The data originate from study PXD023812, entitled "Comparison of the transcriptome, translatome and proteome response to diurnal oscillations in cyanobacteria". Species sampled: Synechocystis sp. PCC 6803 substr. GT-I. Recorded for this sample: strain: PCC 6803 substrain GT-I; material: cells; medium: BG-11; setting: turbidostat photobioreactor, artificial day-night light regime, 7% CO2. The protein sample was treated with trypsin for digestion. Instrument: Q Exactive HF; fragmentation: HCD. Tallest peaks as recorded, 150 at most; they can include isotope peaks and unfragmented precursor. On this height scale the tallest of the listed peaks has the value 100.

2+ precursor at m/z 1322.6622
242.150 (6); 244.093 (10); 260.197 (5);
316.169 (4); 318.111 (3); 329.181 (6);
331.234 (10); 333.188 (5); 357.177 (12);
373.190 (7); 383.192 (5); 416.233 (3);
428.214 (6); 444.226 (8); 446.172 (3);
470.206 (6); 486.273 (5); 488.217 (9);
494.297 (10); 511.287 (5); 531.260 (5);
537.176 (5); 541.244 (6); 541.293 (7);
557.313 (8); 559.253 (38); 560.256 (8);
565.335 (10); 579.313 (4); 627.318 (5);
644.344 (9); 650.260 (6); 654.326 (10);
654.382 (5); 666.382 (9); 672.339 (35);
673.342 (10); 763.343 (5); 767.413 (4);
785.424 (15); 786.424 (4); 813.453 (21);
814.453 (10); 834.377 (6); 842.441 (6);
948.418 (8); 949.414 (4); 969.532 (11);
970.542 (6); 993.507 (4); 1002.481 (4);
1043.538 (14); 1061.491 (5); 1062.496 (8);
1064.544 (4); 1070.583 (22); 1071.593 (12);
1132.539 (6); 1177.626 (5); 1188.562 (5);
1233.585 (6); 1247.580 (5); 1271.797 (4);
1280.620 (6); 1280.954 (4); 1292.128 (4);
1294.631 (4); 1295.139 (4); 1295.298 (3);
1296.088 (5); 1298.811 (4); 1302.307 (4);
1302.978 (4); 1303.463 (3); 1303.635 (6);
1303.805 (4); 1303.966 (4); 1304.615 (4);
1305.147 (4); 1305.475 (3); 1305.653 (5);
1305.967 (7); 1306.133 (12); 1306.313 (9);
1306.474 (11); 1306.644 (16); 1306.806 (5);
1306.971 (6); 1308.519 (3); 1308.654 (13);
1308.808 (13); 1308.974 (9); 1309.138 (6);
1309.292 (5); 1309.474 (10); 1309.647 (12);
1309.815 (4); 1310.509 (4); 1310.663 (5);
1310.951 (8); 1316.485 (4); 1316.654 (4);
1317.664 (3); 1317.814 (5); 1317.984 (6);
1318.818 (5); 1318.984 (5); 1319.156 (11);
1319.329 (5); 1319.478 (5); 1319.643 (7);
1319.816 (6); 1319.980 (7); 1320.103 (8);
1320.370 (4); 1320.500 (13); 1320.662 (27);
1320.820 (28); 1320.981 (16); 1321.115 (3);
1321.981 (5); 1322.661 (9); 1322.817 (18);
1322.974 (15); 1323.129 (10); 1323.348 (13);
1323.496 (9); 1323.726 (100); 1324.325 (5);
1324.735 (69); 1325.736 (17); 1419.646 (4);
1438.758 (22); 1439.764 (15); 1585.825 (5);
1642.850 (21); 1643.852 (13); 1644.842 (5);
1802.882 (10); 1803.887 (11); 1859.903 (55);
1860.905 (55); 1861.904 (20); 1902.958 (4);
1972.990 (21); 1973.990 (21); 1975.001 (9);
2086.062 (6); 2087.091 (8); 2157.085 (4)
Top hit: DAGLMALLGC[Carbamidomethyl]GFDPGVTGVFTAYALK
Conf.: 0.99
Molecular formula: C120H186N28O35S2
Theoretical neutral mass: 2643.3077 Da
Precursor mass error: +0.8 ppm
Cleavages seen: 18 of 25
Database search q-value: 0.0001
Residues the ladder does not order: D1-G3, D13-V16, G18-V19, L25-K26
Fragment assignments: y2 (260.197), y3 (331.234), y4 (494.297), y5 (565.335), y6 (666.382), y7 (813.453), y9 (969.532), y10 (1070.583), y14 (1438.758), y15 (1585.825), y16 (1642.850), y17 (1802.882), y18 (1859.903), y19 (1972.990), y20 (2086.062), y20^2+ (1043.538), b3 (244.093), b4 (357.177), b5 (488.217), b6 (559.253), b7 (672.339), b8 (785.424), b9 (842.441), b10 (1002.481), b5-H2O (470.206), b6-H2O (541.244), b7-H2O (654.326), b8-H2O (767.413), b12-H2O (1188.562), a4 (329.181), a6 (531.260), a7 (644.344), a9 (814.453), precursor^2+ (1322.661), internal AGL (242.150), internal LMA (316.169), internal AGLM (373.190), internal LLGC[Carbamidomethyl] (444.226), internal PGVTGV (511.287), b6 isotope (560.256), b7 isotope (673.342), b8 isotope (786.424), y9 isotope (970.542), y10 isotope (1071.593), y14 isotope (1439.764), y16 isotope (1643.852), y16 2nd isotope (1644.842), y17 isotope (1803.887), y18 isotope (1860.905), y18 2nd isotope (1861.904), y19 isotope (1973.990), y19 2nd isotope (1975.001)